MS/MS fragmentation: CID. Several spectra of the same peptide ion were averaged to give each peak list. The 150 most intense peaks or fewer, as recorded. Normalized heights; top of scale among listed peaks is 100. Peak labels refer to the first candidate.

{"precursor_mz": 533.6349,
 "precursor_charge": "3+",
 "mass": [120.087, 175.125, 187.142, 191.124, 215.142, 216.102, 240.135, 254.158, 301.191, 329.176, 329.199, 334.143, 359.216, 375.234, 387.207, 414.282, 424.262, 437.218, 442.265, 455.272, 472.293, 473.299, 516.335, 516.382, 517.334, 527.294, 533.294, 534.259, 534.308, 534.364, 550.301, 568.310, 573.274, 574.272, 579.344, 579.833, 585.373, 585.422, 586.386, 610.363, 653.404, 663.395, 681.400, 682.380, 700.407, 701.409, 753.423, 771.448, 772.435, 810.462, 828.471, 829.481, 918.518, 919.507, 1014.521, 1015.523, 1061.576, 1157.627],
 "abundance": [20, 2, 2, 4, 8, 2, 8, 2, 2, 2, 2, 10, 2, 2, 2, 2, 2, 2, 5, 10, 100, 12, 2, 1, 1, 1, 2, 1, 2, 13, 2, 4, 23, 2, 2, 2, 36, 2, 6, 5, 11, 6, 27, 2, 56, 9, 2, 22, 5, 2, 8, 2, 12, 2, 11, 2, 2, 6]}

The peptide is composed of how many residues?
Residue count: 16.

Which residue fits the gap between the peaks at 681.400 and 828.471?
Here the gap is 147.071, a match for phenylalanine (F) with its residue mass of 147.068.

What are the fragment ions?
ion	m/z
y1 +R	175.13
y3 +SL	375.23
y4 +P	472.29
y5 +L	585.37
y6 +D	700.41
y7 +A	771.45
y8 +F	918.52
y11 +PAA	1157.63
y11²⁺	579.34
b2 +LT	215.14
b4 +GG	329.18
b5 +I	442.27
b7 +PA	610.36
b8 +A	681.40
b9 +F	828.47
b11 +AD	1014.52
y4-NH3	455.27
y6-H2O	682.38
y7-H2O	753.42
b3-H2O	254.16
b5-H2O	424.26
b8-H2O	663.40
b9-H2O	810.46
a2	187.14
a4	301.19
a5	414.28
a8	653.40
internal TGG	216.10
internal PAA	240.14
internal FAD	334.14
internal PAAF	387.21
internal PAAFAD	573.27
y4+i	473.30
internal PAAFAD+i	574.27
y5+i	586.39
y6+i	701.41
b9+i	829.48
y8+i	919.51
b11+i	1015.52

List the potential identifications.
LTGGIPAAFADLPSLR (confident, 99%)

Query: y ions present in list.
y1, y3, y4, y5, y6, y7, y8 and y11.

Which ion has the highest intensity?
m/z 472.293 = y4; the last 4 residues (PSLR), charge 1+.

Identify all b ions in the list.
b2, b4, b5, b7, b8, b9 and b11.

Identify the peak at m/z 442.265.
The signal at m/z 442.265 is annotated b5: the first 5 residues (LTGGI), charge 1+.